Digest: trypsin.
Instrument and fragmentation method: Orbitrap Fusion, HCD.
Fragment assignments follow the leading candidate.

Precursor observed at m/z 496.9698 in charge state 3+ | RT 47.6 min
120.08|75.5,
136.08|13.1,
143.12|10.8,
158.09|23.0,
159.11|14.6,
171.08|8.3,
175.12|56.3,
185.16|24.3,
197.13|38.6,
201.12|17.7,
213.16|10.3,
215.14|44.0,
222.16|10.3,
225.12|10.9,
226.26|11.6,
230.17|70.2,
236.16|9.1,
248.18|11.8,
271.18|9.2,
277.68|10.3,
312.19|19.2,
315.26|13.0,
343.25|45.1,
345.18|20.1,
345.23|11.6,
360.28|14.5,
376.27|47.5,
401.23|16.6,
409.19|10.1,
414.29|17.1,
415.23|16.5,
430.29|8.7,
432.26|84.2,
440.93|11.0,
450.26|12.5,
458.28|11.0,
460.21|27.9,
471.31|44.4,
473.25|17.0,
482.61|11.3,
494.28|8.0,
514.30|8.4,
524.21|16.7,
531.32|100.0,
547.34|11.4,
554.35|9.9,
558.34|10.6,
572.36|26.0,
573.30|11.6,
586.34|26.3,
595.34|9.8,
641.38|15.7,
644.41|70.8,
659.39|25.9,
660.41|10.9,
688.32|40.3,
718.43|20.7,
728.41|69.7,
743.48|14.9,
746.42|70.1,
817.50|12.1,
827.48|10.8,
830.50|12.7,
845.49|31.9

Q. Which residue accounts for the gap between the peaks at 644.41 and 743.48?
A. The gap comes to 99.07. The residue that fits is valine (V), residue mass 99.07.

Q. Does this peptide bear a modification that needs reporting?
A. Yes, as follows: a TMT 6/10/11-plex tag on the N-terminus.

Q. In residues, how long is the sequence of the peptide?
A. Number of residues: 12.

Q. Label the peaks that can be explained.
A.
y1 +R	175.12
y3 +GL	345.23
y4 +S	432.26
y5 +V	531.32
y6 +L	644.41
y7 +V	743.48
y8 +S	830.50
b1 +[TMT6plex]-L	343.25
b2 +Q	471.31
b3 +T	572.36
b4 +S	659.39
b5 +S	746.42
b6 +V	845.49
y1-NH3	158.09
y2-NH3	271.18
y4-NH3	415.23
y5-NH3	514.30
b3-H2O	554.35
b4-H2O	641.38
b5-H2O	728.41
b6-H2O	827.48
a1	315.26
a5	718.43
a6	817.50
internal VL-CO	185.16
internal VL	213.16
intact tag	230.17

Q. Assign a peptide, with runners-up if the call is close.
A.
#1 [TMT6plex]-LQTSSVLVSGLR (secure)

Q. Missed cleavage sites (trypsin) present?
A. It has none.

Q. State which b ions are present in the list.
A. b1, b2, b3, b4, b5 and b6.

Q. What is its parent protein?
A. Ubiquitin-like modifier-activating enzyme 1 (UBA1, P22314), residues 70 to 81.

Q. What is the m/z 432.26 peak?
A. That peak, m/z 432.26, is y4: the last 4 residues (SGLR), charge 1+.